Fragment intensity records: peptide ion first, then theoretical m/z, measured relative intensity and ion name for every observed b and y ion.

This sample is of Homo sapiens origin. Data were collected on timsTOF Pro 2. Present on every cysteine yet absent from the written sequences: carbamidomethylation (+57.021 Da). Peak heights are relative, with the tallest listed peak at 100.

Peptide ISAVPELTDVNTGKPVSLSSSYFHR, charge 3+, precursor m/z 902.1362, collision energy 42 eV
-----
	272.160 → 64 [b3]
	371.229 → 46 [b4]
	459.246 → 32 [y3]
	640.325 → 38 [y11²⁺]
	704.373 → 100 [y12²⁺]
	709.342 → 23 [y5]
	710.408 → 5 [b7]
	796.374 → 60 [y6]
	840.429 → 73 [y15²⁺]
	883.406 → 67 [y7]
	947.476 → 49 [y17²⁺]
	998.000 → 77 [y18²⁺]
	1083.522 → 65 [y9]
	1119.063 → 54 [y20²⁺]
	1167.590 → 58 [y21²⁺]
	1252.643 → 32 [y23²⁺]
	1279.643 → 46 [y11]
	1296.159 → 42 [y24²⁺]
	1297.663 → 48 [b13]
-----

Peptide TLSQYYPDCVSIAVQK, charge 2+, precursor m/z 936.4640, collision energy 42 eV
-----
	275.171 → 100 [y2]
	374.240 → 55 [y3]
	430.230 → 32 [b4]
	445.277 → 56 [y4]
	558.361 → 31 [y5]
	593.293 → 46 [b5]
	645.393 → 67 [y6]
	756.356 → 45 [b6]
	853.409 → 35 [b7]
	1019.519 → 44 [y9]
	1116.572 → 51 [y10]
	1279.635 → 53 [y11]
	1442.698 → 24 [y12]
	1498.688 → 34 [b13]
-----

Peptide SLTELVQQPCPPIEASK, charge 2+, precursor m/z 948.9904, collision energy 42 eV
-----
	431.214 → 56 [b4]
	434.225 → 100 [y4]
	544.298 → 60 [b5]
	643.366 → 74 [b6]
	644.361 → 45 [y6]
	741.414 → 58 [y7]
	771.425 → 46 [b7]
	899.483 → 24 [b8]
	998.498 → 55 [y9]
	1126.556 → 32 [y10]
	1156.567 → 49 [b10]
	1254.615 → 52 [y11]
-----

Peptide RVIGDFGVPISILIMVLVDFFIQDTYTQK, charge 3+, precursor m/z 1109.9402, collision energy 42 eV
-----
	376.219 → 91 [y3]
	539.282 → 44 [y4]
	755.357 → 83 [y6]
	844.468 → 99 [b8]
	996.500 → 44 [y8]
	1019.592 → 100 [b19²⁺]
	1405.663 → 37 [y11]
-----

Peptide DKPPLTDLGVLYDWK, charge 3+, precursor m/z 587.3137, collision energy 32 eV
-----
	362.687 → 44 [y5²⁺]
	384.200 → 57 [b7²⁺]
	438.235 → 3 [b4]
	448.219 → 24 [y3]
	469.253 → 36 [b9²⁺]
	551.319 → 33 [b5]
	611.282 → 66 [y4]
	652.366 → 27 [b6]
	724.366 → 100 [y5]
	758.906 → 42 [y13²⁺]
	767.393 → 38 [b7]
	823.435 → 25 [y6]
	880.456 → 33 [y7]
	880.477 → 26 [b8]
	937.499 → 45 [b9]
	1036.567 → 20 [b10]
-----

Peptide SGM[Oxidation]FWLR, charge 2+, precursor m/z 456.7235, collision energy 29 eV
-----
	288.203 → 42 [y2]
	292.096 → 43 [b3]
	474.282 → 41 [y3]
	621.351 → 100 [y4]
	768.386 → 30 [y5]
	825.408 → 31 [y6]
-----

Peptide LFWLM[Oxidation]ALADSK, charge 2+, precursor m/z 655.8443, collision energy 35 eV
-----
	261.160 → 83 [b2]
	420.209 → 28 [y4]
	447.239 → 64 [b3]
	533.293 → 67 [y5]
	604.330 → 82 [y6]
	864.450 → 100 [y8]
	1050.529 → 62 [y9]
-----

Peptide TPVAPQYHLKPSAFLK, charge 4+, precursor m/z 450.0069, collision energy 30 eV
-----
	298.176 → 46 [b3]
	407.265 → 39 [y3]
	478.302 → 43 [y4]
	520.816 → 100 [y9²⁺]
	565.334 → 68 [y5]
	602.348 → 56 [y10²⁺]
	662.387 → 51 [y6]
	714.904 → 74 [y12²⁺]
	750.422 → 60 [y13²⁺]
	757.388 → 69 [b7]
	790.482 → 64 [y7]
	903.566 → 48 [y8]
	1040.625 → 64 [y9]
-----

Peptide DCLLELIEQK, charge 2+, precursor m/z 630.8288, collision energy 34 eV
-----
	276.065 → 78 [b2]
	389.149 → 75 [b3]
	404.214 → 91 [y3]
	517.298 → 62 [y4]
	630.382 → 62 [y5]
	631.276 → 100 [b5]
	744.360 → 72 [b6]
	759.425 → 62 [y6]
	872.509 → 72 [y7]
	985.593 → 52 [y8]
-----

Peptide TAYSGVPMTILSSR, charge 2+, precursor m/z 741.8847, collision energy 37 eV
-----
	336.155 → 28 [b3]
	349.183 → 5 [y3]
	423.187 → 11 [b4]
	462.267 → 22 [y4]
	480.209 → 53 [b5]
	579.277 → 59 [b6]
	676.330 → 24 [b7]
	807.371 → 4 [b8]
	807.439 → 25 [y7]
	904.492 → 100 [y8]
	908.418 → 5 [b9]
	1003.560 → 22 [y9]
	1060.582 → 27 [y10]
	1147.614 → 41 [y11]
-----

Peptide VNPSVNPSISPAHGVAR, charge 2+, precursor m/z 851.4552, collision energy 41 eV
-----
	398.203 → 100 [b4]
	611.315 → 27 [b6]
	707.395 → 59 [y7]
	794.427 → 94 [y8]
	1091.596 → 100 [y11]
	1205.639 → 47 [y12]
-----

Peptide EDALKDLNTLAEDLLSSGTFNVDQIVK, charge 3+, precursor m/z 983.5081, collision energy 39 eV
-----
	246.181 → 77 [y2]
	359.265 → 55 [y3]
	429.198 → 48 [b4]
	557.293 → 27 [b5]
	592.812 → 51 [b11²⁺]
	602.351 → 58 [y5]
	604.320 → 94 [y11²⁺]
	647.836 → 61 [y12²⁺]
	657.333 → 56 [b12²⁺]
	672.320 → 39 [b6]
	701.419 → 50 [y6]
	704.378 → 41 [y13²⁺]
	714.846 → 91 [b13²⁺]
	771.388 → 60 [b14²⁺]
	815.462 → 44 [y7]
	827.930 → 64 [b15²⁺]
	871.446 → 100 [b16²⁺]
	899.447 → 34 [b8]
	914.962 → 51 [b17²⁺]
	962.531 → 67 [y8]
	993.997 → 39 [b19²⁺]
	1000.495 → 49 [b9]
	1063.578 → 31 [y9]
	1067.531 → 58 [b20²⁺]
	1113.579 → 28 [b10]
	1120.600 → 18 [y10]
	1124.553 → 83 [b21²⁺]
	1139.102 → 45 [y21²⁺]
	1174.087 → 54 [b22²⁺]
	1207.632 → 30 [y11]
	1294.664 → 35 [y12]
	1352.172 → 49 [b25²⁺]
	1407.748 → 45 [y13]
	1541.769 → 36 [b14]
-----

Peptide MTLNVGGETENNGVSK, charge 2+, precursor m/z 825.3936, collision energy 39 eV
-----
	233.095 → 54 [b2]
	333.213 → 68 [y3]
	346.180 → 100 [b3]
	460.222 → 68 [b4]
	504.278 → 35 [y5]
	559.291 → 51 [b5]
	618.321 → 44 [y6]
	673.334 → 25 [b7]
	747.363 → 47 [y7]
	848.411 → 47 [y8]
	903.424 → 27 [b9]
	977.453 → 39 [y9]
	1034.475 → 38 [y10]
	1091.496 → 75 [y11]
	1190.565 → 38 [y12]
	1260.552 → 30 [b12]
	1304.608 → 17 [y13]
-----